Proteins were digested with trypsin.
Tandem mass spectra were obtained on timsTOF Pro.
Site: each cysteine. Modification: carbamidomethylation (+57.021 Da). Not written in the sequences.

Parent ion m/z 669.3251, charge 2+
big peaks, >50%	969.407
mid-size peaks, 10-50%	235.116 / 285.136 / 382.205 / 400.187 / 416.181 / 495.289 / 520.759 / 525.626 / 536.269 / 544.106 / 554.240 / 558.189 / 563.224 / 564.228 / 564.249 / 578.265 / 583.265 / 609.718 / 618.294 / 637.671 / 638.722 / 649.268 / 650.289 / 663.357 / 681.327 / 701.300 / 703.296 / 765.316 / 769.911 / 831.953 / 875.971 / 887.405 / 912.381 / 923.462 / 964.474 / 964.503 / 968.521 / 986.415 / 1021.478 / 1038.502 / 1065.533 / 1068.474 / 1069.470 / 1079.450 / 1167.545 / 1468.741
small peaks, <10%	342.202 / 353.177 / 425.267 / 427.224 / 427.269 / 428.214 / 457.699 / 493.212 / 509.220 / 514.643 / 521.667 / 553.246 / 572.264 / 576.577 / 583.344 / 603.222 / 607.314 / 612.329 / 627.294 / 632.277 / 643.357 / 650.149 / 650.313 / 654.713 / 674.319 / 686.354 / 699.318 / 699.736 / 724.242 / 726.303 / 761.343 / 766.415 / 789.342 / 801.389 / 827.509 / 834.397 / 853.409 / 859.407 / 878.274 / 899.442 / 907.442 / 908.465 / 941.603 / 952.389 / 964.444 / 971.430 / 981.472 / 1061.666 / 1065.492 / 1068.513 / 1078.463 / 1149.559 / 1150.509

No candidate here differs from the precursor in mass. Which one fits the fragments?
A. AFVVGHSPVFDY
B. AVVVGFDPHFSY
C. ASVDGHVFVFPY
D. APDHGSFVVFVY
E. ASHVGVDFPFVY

Answer: B
The b and y ion matches total 0 for A, 8 for B, 1 for C, 1 for D and 1 for E.

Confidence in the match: firm, 99%
Ions assigned: [(416.181, "y3"), (553.246, "y4"), (632.277, "y5-H2O"), (650.289, "y5"), (765.316, "y6"), (912.381, "y7"), (969.407, "y8"), (1068.474, "y9"), (1167.545, "y10")]